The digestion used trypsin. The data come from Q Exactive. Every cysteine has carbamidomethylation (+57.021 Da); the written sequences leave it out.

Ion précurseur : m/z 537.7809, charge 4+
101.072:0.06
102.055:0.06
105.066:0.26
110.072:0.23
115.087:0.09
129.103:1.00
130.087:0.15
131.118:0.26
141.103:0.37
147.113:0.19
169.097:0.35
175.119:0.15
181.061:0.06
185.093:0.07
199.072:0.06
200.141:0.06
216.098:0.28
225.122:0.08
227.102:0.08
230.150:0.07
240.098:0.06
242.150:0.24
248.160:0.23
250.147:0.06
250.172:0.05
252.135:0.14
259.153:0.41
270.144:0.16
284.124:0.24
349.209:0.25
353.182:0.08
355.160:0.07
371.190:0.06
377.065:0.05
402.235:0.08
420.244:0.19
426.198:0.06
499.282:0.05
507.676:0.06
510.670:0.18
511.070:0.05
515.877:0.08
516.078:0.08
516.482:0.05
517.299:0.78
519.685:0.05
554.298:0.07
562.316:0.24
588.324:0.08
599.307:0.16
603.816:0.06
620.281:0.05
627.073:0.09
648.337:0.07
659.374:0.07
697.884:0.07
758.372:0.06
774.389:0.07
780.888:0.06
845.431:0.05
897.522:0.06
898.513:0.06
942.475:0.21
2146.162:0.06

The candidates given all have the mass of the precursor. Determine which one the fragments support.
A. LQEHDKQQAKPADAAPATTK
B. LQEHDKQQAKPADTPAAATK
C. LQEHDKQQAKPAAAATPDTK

Option A: LQEHDKQQAKPADAAPATTK.

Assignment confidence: 0.99
Peak annotations:
m/z 101.072: imm(Q)
m/z 102.055: imm(E)
m/z 110.072: imm(H)
m/z 129.103: y(1)-H2O
m/z 130.087: y(1)-NH3
m/z 141.103: PA-CO internal
m/z 147.113: y(1)
m/z 169.097: PA internal
m/z 200.141: AK internal
m/z 225.122: b(2)-NH3
m/z 230.150: y(2)-H2O
m/z 242.150: b(2)
m/z 248.160: y(2)
m/z 250.147: y(5)-H2O++
m/z 252.135: PAT-H2O internal
m/z 259.153: y(5)++
m/z 270.144: PAT internal
m/z 284.124: PAD internal
m/z 349.209: y(3)
m/z 353.182: b(3)-H2O
m/z 355.160: PADA internal
m/z 371.190: b(3)
m/z 402.235: y(4)-H2O
m/z 420.244: y(4)
m/z 426.198: PADAA internal
m/z 499.282: y(5)-H2O
m/z 517.299: y(5)
m/z 562.316: y(12)-H2O++
m/z 588.324: y(6)
m/z 603.816: b(10)++
m/z 659.374: y(7)
m/z 774.389: y(8)
m/z 780.888: b(14)++
m/z 845.431: y(9)
m/z 942.475: y(10)